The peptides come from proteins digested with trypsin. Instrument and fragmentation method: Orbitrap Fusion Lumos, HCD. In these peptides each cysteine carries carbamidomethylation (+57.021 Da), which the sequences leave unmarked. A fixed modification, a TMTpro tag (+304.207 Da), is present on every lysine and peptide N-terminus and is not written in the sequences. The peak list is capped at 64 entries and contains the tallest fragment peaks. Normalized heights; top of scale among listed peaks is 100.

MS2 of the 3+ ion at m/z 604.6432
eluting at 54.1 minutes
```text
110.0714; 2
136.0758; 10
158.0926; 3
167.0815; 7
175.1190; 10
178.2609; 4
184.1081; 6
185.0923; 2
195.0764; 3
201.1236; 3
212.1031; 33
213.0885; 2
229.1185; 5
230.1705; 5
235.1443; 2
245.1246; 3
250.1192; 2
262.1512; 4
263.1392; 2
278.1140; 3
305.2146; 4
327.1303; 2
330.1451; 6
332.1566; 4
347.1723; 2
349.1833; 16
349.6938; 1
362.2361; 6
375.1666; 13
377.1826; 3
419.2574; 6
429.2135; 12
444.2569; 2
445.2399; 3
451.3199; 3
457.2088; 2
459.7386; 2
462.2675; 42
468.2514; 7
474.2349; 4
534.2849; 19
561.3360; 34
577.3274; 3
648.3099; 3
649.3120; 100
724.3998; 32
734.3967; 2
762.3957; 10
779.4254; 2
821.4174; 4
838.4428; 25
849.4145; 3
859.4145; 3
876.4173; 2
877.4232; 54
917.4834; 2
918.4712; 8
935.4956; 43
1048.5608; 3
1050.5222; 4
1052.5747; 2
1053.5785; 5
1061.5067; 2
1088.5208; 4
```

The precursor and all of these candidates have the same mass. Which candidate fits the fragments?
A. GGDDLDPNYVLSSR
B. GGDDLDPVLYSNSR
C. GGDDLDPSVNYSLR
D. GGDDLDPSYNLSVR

Select A (GGDDLDPNYVLSSR).

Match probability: 99%
Peak annotations: immonium Y at 136.0758; y1-NH3 at 158.0926; y1 at 175.1190; PN-CO internal at 184.1081; DP-CO internal at 185.0923; LS internal at 201.1236; PN internal at 212.1031; DP internal at 213.0885; DL internal at 229.1185; YV-CO internal at 235.1443; y2-NH3 at 245.1246; NY-CO internal at 250.1192; y2 at 262.1512; YV internal at 263.1392; NY internal at 278.1140; tag ion at 305.2146; DPN internal at 327.1303; y3-NH3 at 332.1566; y3 at 349.1833; b1 at 362.2361; PNY internal at 375.1666; NYV internal at 377.1826; b2 at 419.2574; y4-H2O at 444.2569; y4-NH3 at 445.2399; y8-NH3^2+ at 459.7386; y4 at 462.2675; y8^2+ at 468.2514; PNYV internal at 474.2349; b3 at 534.2849; y5 at 561.3360; b4 at 649.3120; y6 at 724.3998; a5 at 734.3967; b5 at 762.3957; y7-NH3 at 821.4174; y7 at 838.4428; b6-H2O at 859.4145; b6 at 877.4232; y8-H2O at 917.4834; y8-NH3 at 918.4712; y8 at 935.4956; y9 at 1050.5222; b8 at 1088.5208